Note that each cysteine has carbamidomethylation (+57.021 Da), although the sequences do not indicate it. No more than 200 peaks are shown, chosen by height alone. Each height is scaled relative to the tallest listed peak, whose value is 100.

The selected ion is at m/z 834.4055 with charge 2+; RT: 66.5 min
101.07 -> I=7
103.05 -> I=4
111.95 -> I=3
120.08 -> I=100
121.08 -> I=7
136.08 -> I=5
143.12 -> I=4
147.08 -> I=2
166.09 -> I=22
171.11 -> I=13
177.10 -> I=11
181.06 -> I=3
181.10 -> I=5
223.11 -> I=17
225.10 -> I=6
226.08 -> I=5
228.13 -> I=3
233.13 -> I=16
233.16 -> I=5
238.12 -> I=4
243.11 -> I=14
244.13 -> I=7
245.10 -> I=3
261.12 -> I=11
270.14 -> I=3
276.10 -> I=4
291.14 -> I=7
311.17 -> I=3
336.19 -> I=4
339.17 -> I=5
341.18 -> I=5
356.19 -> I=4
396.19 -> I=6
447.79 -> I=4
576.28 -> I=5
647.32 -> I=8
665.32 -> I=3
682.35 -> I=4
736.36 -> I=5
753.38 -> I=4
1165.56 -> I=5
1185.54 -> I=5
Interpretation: QNLGPTAASSSGGGFIGF (confidence 90%)
Mods: none
Formula: C73H110N20O25
Intensity explained: 70%
Bond coverage: 8 of 17
From protein: Uncharacterized protein (Synpcc7942_0575, Q31QR2)
Location: 131-148
Observed mass: 1666.796 Da
Peptide ends: one end was not made by the enzyme
Residues whose order the peaks leave open: Q1-N2, G4-A7, S9-G14
Fragment assignments:
mz,ion
166.09,y1 +F
223.11,y2 +G
336.19,y3 +I
243.11,b2 +QN
356.19,b3 +L
682.35,b7
753.38,b8 +A
1185.54,b14
225.10,b2-18
226.08,b2-17
339.17,b3-17
396.19,b4-17
665.32,b7-17
736.36,b8-17
101.07,a1
143.12,internal LG-28
171.11,internal LG
228.13,internal NL
244.13,internal TAA
270.14,internal PTA
341.18,internal PTAA
120.08,imm(F)
121.08,imm(F) M+1

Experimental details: The sample material stems from Synechococcus elongatus PCC 7942 = FACHB-805. Conditions of this sample: strain: PCC 7942; material: isolated thylakoid membranes; genotype: wild type; medium: BG11; treatment: growth light (40 µmol photons m-2 s-1); time: 14 days. The digest was prepared with trypsin. The instrument in this experiment was Q Exactive.